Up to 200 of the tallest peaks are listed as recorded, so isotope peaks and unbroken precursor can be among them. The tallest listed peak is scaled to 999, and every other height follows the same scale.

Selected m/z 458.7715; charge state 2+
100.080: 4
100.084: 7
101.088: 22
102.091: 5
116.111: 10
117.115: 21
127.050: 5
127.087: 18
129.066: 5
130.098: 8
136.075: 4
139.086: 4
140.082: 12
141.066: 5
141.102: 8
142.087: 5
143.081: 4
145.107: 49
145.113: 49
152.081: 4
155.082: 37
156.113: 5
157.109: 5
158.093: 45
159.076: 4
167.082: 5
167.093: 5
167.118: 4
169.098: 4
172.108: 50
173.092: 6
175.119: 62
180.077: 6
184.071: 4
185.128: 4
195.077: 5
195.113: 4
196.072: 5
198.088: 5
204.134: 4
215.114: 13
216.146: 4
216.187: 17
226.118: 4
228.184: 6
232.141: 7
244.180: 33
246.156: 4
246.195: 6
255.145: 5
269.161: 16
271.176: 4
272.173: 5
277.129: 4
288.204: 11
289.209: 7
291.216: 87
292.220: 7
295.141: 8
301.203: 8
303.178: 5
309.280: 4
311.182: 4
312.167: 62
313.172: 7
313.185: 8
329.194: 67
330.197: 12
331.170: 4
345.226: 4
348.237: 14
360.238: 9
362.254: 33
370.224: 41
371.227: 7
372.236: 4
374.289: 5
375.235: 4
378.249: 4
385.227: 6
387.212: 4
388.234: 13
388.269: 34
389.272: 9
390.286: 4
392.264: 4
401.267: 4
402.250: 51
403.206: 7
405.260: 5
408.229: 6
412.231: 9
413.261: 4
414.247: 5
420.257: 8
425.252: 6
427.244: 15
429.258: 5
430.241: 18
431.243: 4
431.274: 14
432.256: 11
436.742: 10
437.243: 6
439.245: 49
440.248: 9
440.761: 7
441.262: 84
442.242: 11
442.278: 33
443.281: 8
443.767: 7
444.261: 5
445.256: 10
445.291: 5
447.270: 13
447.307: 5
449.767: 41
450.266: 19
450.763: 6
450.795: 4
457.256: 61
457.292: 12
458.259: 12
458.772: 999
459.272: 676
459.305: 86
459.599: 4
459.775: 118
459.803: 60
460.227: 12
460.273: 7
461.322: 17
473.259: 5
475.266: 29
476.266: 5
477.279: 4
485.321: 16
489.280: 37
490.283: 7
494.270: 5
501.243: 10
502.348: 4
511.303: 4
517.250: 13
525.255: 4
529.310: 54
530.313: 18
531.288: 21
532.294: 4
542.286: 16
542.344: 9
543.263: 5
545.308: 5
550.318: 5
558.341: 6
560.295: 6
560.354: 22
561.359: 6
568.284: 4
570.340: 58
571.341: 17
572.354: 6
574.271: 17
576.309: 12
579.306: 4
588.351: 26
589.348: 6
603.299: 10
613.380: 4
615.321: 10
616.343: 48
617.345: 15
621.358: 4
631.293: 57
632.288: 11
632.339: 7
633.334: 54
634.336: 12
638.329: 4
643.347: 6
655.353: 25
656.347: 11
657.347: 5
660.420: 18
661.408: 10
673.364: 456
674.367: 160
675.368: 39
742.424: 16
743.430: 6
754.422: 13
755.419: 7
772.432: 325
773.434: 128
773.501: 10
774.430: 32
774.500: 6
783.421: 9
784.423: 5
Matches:
1. [iTRAQ4plex]-VGSSLPGR - 0.99
PTMs: an iTRAQ 4-plex tag on the N-terminus | Calculated monoisotopic mass: 915.5260 Da | Error: +2.7 ppm | Intensity explained: 60% | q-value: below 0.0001 | Source protein: Basement membrane-specific heparan sulfate proteoglycan core protein (HSPG2, P98160) | Protein positions: 3335-3342
Matched peaks:
175.119: y1
232.141: y2
329.194: y3
442.278: y4
529.310: y5
616.343: y6
673.364: y7
244.180: b1
301.203: b2
388.234: b3
475.266: b4
588.351: b5
742.424: b7
157.109: y1-H2O
158.093: y1-NH3
215.114: y2-NH3
311.182: y3-H2O
312.167: y3-NH3
425.252: y4-NH3
511.303: y5-H2O
655.353: y7-H2O
656.347: y7-NH3
370.224: b3-H2O
570.340: b5-H2O
216.187: a1
360.238: a3
447.270: a4
560.354: a5
449.767: precursor-H2O^2
458.772: precursor^2
127.087: PG-CO internal
155.082: PG internal
116.111: tag reporter
117.115: tag reporter
313.172: y3-NH3 13C
330.197: y3 13C
371.227: b3-H2O 13C
443.281: y4 13C
450.266: precursor-H2O^2 13C
450.763: precursor-H2O^2 13C2
459.272: precursor^2 13C
459.775: precursor^2 13C2
460.273: precursor^2 13C3
476.266: b4 13C
530.313: y5 13C
561.359: a5 13C
571.341: b5-H2O 13C
617.345: y6 13C
657.347: y7-NH3 13C
674.367: y7 13C
675.368: y7 13C2
743.430: b7 13C

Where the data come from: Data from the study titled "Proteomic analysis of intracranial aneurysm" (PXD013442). The biological material was derived from Homo sapiens. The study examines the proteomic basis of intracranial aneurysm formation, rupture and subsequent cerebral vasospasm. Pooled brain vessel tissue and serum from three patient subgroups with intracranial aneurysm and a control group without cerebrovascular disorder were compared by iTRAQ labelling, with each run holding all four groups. Sample conditions: material: brain vessel tissue; groups in itraq mix: control and three intracranial aneurysm subgroups (pooled). Digested with trypsin. Fragmentation was carried out by HCD, with LTQ Orbitrap as the instrument.